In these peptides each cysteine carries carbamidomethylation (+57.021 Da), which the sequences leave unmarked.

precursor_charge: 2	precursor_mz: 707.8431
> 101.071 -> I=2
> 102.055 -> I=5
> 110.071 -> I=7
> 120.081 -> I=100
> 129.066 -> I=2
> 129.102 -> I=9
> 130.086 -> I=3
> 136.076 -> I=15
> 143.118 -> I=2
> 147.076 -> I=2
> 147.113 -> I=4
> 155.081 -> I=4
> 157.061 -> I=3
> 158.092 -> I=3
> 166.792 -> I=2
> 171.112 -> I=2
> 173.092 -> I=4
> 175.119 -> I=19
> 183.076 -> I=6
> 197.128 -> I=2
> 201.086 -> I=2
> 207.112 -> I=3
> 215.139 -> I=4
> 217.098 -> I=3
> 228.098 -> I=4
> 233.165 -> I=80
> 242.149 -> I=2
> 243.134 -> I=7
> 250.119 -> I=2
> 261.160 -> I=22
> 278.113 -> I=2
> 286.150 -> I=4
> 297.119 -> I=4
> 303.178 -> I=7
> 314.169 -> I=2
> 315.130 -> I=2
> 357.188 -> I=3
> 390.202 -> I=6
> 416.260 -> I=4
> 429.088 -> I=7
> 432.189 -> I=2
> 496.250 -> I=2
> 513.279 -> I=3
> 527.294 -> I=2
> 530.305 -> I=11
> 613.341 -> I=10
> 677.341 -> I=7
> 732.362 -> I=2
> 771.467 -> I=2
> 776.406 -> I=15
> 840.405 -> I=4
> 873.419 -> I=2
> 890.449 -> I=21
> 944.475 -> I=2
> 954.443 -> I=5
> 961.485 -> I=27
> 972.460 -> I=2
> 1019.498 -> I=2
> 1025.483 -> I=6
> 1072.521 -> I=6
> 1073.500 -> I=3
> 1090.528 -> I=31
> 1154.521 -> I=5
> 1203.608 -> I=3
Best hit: FLEANYM[Oxidation]NLQR [almost certain]
Mods: oxidation on M7; Chemical formula: C62H95N17O19S; Theoretical neutral mass: 1413.6711 Da; Explained intensity: 84%; Species: Homo sapiens; Residues the ladder does not order: F1-L2
Assigned peaks: immonium Q = 101.071, immonium E = 102.055, immonium F = 120.081, immonium Y = 136.076, y1-NH3 = 158.092, internal-EA-CO = 173.092, y1 = 175.119, internal-EA-H2O = 183.076, internal-EA = 201.086, internal-LE-CO = 215.139, a2 = 233.165, internal-LQ = 242.149, internal-LE = 243.134, internal-NY-CO = 250.119, b2 = 261.160, internal-NY = 278.113, y2-NH3 = 286.150, internal-EAN-H2O = 297.119, y2 = 303.178, internal-LEA = 314.169, internal-EAN = 315.130, b3 = 390.202, y3 = 416.260, y4-NH3 = 513.279, y4 = 530.305, y5-CH4SO = 613.341, y5 = 677.341, y6-CH4SO = 776.406, y6 = 840.405, y7-CH4SO = 890.449, y7 = 954.443, y8-CH4SO = 961.485, y8 = 1025.483, y9-CH4SO = 1090.528, y9 = 1154.521, y10-CH4SO = 1203.608

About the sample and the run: Organism: Homo sapiens. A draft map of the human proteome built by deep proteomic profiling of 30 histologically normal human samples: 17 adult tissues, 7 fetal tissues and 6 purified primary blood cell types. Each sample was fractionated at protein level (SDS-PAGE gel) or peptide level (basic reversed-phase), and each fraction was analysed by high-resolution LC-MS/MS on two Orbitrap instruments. Conditions of this sample: clinical group: histologically normal; time: adult; material: monocytes; extract: SDS-PAGE gel protein fractionation; method: gel fractionation, LTQ Orbitrap Velos; fraction: 18. Fragmentation was done with HCD.